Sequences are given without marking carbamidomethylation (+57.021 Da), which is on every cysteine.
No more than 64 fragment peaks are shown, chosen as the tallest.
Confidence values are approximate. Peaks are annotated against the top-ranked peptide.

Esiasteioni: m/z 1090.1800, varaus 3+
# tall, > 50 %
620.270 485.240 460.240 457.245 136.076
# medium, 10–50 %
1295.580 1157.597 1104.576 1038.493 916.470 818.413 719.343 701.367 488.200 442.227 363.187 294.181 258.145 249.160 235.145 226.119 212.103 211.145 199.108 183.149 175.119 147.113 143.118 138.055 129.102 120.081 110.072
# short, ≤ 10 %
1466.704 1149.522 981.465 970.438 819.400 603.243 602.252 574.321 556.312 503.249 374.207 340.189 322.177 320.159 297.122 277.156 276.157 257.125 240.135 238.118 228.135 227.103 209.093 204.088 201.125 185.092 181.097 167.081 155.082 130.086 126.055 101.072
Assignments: 101.072: Q immonium; 129.102: y1-H2O; 130.086: y1-NH3; 136.076: Y immonium; 147.113: y1; 167.081: int. PS-H2O; 183.149: int. PL-CO; 185.092: int. PS; 199.108: a2; 201.125: int. TV; 209.093: b2-H2O; 211.145: int. PL; 227.103: b2; 249.160: int. LY-CO; 258.145: y2-H2O; 276.157: y2; 277.156: int. LY; 320.159: int. YVG; 322.177: b3-H2O; 340.189: b3; 363.187: y3; 374.207: int. PLY; 442.227: y4-H2O; 460.240: y4; 485.240: b4-H2O; 503.249: b4; 602.252: y5-H2O; 603.243: y5-NH3; 620.270: y5; 719.343: y6; 818.413: y7; 970.438: b9-H2O; 981.465: y8; 1038.493: y9; 1149.522: y10-NH3; 1295.580: y11
Rank 1: EPLYVGVDDDKAN[+0.9840]ATVDGLEQGYVVCPSEK
Confidence in the match: 65%
Other contenders: EPLYVGVDDDKANATVDGLEQGYVVCPSEK picked at isotope +1, 20%; EPLYVGVDDDKANATVDGLEQ[+0.9840]GYVVCPSEK, 5%

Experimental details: The sample was obtained from Homo sapiens. The proteins underwent trypsin digestion. Fragmented using HCD.